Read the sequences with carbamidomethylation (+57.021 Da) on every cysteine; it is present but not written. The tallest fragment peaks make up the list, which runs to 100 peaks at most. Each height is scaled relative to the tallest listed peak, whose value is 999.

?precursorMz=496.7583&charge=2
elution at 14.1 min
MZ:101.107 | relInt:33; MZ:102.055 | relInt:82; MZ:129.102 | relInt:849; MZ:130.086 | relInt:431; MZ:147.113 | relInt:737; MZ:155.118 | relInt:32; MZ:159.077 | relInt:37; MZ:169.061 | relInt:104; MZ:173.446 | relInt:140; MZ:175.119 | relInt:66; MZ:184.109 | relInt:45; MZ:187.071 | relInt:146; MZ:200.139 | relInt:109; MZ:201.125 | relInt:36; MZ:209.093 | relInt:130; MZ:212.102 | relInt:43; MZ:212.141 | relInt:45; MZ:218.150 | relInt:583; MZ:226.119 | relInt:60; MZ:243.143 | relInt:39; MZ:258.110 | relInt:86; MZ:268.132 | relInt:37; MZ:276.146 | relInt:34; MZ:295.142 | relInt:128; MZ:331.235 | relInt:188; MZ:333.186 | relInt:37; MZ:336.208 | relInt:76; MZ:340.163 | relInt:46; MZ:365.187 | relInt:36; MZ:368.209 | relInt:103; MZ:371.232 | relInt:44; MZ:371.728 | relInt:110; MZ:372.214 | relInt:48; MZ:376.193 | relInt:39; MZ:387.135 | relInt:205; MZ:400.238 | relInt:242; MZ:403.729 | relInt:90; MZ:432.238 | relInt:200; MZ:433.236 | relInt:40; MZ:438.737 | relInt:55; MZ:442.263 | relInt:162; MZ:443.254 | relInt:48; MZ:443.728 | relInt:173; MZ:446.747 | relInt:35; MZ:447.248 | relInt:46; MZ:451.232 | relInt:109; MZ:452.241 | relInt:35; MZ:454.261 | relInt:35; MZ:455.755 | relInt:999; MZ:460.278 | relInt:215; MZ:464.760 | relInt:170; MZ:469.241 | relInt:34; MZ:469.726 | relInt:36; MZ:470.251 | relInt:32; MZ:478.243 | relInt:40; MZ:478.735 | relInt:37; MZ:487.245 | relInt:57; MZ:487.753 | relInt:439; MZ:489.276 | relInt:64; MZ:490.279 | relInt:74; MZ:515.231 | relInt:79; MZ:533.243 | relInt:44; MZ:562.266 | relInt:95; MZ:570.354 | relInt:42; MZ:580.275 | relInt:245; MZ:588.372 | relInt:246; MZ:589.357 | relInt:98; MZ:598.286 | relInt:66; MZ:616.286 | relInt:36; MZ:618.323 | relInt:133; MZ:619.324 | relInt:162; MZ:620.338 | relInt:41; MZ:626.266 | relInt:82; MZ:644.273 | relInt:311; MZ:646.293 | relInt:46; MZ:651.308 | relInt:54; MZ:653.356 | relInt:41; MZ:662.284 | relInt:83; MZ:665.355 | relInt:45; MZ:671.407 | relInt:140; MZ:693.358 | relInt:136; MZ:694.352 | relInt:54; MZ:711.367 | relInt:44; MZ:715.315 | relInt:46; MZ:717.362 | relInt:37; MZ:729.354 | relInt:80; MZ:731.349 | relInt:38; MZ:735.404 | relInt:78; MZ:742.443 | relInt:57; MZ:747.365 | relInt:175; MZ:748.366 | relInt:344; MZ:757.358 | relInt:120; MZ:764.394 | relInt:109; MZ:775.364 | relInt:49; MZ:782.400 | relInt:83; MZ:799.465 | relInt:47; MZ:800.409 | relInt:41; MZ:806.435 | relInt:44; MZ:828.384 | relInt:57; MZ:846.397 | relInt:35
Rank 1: EGAM[+15.9949]KEIAK
Certainty: 99%
Close rivals: nothing close
Mods: oxidation on M4
Molecular formula: C41H73N11O15S
Mass error: +1.2 ppm
Matched intensity: 58%
Taxon: Fusobacterium nucleatum
Observed mass: 991.502 Da
Annotated peaks:
ion	m/z
y1	147.113
y2	218.150
y3	331.235
y4	460.278
y5	588.372
y6	735.404
y6++	368.209
y7	806.435
y7++	403.729
y8++	432.238
b2	187.071
b3	258.110
b5	533.243
b6	662.284
b7	775.364
b8	846.397
y1-H2O	129.102
y1-NH3	130.086
y2-H2O	200.139
y2-NH3	201.125
y4-H2O	442.263
y4-NH3	443.254
y5-H2O	570.354
y6-CH4SO	671.407
y6-CH4SO++	336.208
y7-CH4SO	742.443
y7-CH4SO++	371.728
y8-CH4SO	799.465
y8-CH4SO++	400.238
b2-H2O	169.061
b4-H2O	387.135
b5-CH4SO	469.241
b5-H2O	515.231
b6-CH4SO	598.286
b6-H2O	644.273
b7-CH4SO	711.367
b7-H2O	757.358
b8-H2O	828.384
a1	102.055
a2	159.077
precursor-CH4SO++	464.760
precursor-H2O++	487.753
int(KEI)	371.232
Imm-K	101.107

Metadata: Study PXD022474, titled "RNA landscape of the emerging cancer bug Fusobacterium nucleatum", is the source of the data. Species of origin: Fusobacterium nucleatum subsp. nucleatum ATCC 23726. Sample details: strain: ATCC 23726. Digested with trypsin. Spectra were acquired by HCD fragmentation; the instrument was Orbitrap Fusion.